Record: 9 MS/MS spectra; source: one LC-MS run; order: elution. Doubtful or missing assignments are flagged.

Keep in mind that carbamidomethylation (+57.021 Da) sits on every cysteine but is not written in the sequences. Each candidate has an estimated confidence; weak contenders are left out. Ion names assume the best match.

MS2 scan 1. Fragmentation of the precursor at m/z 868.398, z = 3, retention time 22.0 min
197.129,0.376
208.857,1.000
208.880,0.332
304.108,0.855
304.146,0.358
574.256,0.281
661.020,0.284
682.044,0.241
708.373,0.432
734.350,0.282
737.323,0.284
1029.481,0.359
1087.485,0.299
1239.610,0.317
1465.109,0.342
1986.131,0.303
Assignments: none
Peptide call: not identified

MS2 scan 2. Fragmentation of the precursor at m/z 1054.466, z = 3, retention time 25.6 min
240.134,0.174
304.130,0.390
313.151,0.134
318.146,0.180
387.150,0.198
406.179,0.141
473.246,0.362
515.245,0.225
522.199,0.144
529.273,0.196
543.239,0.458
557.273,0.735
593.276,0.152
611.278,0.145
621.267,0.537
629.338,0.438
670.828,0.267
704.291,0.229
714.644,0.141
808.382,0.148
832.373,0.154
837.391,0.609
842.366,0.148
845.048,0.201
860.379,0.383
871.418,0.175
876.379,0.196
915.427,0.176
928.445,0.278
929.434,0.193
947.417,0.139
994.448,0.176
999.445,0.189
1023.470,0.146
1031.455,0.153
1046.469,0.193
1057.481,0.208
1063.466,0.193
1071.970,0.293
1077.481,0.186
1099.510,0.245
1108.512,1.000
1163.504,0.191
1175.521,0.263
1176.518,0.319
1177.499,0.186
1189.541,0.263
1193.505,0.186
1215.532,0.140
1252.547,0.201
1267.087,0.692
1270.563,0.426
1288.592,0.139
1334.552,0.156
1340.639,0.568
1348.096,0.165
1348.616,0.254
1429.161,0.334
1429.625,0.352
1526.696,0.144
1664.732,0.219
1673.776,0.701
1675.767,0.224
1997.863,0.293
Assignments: none
Peptide call: no confident match

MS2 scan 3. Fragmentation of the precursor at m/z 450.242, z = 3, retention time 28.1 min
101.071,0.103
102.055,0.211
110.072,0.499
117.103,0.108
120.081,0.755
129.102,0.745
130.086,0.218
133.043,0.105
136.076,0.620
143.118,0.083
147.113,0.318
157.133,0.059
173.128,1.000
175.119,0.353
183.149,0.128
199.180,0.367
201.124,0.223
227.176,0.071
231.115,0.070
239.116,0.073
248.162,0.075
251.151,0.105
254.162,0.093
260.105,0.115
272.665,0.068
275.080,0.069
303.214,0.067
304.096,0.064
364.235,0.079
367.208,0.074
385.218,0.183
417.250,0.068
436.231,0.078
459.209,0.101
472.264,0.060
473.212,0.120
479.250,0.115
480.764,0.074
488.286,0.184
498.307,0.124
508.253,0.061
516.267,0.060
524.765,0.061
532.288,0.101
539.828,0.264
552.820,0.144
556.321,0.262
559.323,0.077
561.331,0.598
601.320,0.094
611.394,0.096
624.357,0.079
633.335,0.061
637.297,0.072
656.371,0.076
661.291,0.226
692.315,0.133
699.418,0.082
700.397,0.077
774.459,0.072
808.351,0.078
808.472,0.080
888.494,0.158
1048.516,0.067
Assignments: 101.071 is imm Q | 120.081 is imm F | 129.102 is y1-H2O | 130.086 is y1-NH3 | 147.113 is y1 | 157.133 is a2 | 480.764 is b10(2+) | 488.286 is b5 | 559.323 is b6
Peptide call: LAGVFASAKDNQK
Certainty: very weak
Not ruled out: LISRDSALEDTK with an M+1 precursor, very weak
The evidence is split between these peptides.

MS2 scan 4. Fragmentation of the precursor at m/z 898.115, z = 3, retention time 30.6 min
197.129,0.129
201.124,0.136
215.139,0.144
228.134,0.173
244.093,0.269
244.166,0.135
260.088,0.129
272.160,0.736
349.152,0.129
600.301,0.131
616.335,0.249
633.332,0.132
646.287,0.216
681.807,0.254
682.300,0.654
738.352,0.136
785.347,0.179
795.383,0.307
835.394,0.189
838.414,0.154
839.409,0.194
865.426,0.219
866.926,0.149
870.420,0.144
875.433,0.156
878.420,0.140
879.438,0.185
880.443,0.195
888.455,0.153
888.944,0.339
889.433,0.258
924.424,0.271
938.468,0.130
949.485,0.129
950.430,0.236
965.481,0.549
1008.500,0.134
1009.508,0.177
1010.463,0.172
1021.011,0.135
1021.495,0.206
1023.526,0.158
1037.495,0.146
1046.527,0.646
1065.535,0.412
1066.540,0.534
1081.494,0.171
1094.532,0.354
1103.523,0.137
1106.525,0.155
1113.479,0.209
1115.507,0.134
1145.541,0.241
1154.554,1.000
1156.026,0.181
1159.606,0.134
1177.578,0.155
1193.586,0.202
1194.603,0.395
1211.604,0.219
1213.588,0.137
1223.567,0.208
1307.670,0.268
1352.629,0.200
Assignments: 201.124 is y2-NH3 | 244.166 is a3 | 272.160 is b3 | 865.426 is y16-H2O(2+) | 1008.500 is y9 | 1145.541 is y21-H2O(2+) | 1154.554 is y21(2+) | 1177.578 is y11-NH3 | 1193.586 is b22-H2O(2+) | 1194.603 is y11 | 1352.629 is b13-NH3
Peptide call: TGLIPSNYVGEHTESVENPLHEAAK
Certainty: weak
Not ruled out: -

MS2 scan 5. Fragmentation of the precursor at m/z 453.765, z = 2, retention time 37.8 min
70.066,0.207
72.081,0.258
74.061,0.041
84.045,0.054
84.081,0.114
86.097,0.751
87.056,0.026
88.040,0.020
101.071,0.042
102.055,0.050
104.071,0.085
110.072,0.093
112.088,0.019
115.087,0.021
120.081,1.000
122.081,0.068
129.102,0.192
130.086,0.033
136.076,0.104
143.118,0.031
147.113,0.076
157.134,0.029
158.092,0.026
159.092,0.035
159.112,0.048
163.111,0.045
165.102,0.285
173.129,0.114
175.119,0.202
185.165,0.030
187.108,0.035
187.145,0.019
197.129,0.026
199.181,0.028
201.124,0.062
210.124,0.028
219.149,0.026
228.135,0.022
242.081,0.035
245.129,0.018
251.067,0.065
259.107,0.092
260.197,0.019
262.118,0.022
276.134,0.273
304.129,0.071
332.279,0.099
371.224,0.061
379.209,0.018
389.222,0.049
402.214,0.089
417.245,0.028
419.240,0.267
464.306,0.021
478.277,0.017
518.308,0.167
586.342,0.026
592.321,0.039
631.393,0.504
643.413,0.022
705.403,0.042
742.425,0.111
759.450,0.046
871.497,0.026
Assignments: 70.066 is imm P | 72.081 is imm V | 84.045 is imm Q-NH3 | 86.097 is imm L/I | 101.071 is imm Q | 112.088 is imm R-NH3 | 120.081 is imm F | 158.092 is y1-NH3 | 175.119 is y1 | 197.129 is int. VP | 245.129 is int. PF | 259.107 is b2-NH3 | 276.134 is b2 | 389.222 is b3 | 402.214 is y3-NH3 | 419.240 is y3 | 518.308 is y4 | 631.393 is y5 | 742.425 is y6-NH3 | 759.450 is y6
Peptide call: FQLVPFR
Certainty: strong
Not ruled out: -
Intensity explained: 64%
Backbone bonds with an ion: 5 of 6

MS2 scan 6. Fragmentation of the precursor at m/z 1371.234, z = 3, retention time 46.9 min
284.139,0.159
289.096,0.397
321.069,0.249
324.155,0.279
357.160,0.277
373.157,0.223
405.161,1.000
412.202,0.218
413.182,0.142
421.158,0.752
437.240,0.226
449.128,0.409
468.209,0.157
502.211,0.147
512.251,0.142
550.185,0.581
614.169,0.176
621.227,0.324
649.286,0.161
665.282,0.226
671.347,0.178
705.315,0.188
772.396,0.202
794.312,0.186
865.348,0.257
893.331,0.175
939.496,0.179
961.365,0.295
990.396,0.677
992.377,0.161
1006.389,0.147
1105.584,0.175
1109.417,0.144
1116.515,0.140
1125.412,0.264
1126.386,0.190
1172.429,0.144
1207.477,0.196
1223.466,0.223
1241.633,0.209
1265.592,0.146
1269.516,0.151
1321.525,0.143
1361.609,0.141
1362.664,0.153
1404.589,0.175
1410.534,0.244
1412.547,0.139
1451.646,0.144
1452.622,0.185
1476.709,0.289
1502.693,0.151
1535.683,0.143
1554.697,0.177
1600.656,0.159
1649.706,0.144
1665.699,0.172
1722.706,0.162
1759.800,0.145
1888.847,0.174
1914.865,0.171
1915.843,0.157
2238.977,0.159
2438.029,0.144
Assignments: none
Peptide call: no reliable match

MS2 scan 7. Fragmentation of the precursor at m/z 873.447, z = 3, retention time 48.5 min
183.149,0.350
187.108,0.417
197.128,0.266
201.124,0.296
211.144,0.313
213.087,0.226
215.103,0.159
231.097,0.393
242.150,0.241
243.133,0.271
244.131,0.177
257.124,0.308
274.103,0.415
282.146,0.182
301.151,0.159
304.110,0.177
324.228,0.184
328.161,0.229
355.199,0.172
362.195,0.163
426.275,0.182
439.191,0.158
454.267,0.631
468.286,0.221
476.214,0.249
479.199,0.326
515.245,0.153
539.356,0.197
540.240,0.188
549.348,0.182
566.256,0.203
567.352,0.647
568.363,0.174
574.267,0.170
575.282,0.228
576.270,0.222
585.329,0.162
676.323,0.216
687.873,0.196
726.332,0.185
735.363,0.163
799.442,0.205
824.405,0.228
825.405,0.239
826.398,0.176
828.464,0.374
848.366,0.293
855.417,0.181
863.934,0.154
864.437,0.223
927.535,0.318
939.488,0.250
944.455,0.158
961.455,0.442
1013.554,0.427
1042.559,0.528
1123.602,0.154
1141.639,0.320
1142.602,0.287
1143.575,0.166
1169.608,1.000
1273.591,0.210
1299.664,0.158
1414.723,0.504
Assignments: none
Peptide call: none found

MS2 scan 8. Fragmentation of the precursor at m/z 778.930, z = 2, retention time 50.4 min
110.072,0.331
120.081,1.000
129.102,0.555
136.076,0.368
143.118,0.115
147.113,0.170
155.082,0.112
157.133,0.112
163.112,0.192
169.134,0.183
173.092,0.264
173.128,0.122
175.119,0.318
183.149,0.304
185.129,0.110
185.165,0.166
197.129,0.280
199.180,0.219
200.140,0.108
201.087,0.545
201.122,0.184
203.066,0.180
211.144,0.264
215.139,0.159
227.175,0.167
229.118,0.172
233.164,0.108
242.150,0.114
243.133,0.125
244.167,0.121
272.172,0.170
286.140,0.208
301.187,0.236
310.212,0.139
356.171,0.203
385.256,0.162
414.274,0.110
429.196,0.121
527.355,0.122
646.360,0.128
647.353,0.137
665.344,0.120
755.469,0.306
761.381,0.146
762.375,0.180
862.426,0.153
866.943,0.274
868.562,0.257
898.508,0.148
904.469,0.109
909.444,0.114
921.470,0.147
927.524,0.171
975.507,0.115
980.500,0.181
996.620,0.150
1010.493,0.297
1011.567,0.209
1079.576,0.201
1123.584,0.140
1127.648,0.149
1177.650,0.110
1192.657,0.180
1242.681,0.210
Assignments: none
Peptide call: unassigned

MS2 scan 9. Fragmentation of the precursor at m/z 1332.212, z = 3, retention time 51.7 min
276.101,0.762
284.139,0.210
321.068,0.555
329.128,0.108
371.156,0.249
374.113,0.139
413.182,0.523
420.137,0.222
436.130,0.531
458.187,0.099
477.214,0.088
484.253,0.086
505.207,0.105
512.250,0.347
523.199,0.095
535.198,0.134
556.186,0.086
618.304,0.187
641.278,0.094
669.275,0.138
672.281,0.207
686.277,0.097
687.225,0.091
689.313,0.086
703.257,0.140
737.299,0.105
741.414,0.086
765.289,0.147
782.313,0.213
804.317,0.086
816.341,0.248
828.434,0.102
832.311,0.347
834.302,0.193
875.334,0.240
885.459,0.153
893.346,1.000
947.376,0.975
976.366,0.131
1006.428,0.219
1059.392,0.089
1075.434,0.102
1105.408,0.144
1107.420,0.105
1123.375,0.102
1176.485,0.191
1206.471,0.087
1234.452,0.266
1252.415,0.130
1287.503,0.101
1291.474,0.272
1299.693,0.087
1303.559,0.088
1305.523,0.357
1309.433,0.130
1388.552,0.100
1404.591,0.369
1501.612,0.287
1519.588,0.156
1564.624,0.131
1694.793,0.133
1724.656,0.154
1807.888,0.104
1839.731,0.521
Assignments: none
Peptide call: not identified

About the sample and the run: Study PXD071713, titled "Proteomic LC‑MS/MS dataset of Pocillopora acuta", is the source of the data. The sample analysed here came from Pocillopora acuta. Experimental condition: material: whole larvae (pool of 10); time: stage 4 settler. Cleavage enzyme: trypsin. Mass spectrometer: Q Exactive HF. Fragmentation method: HCD.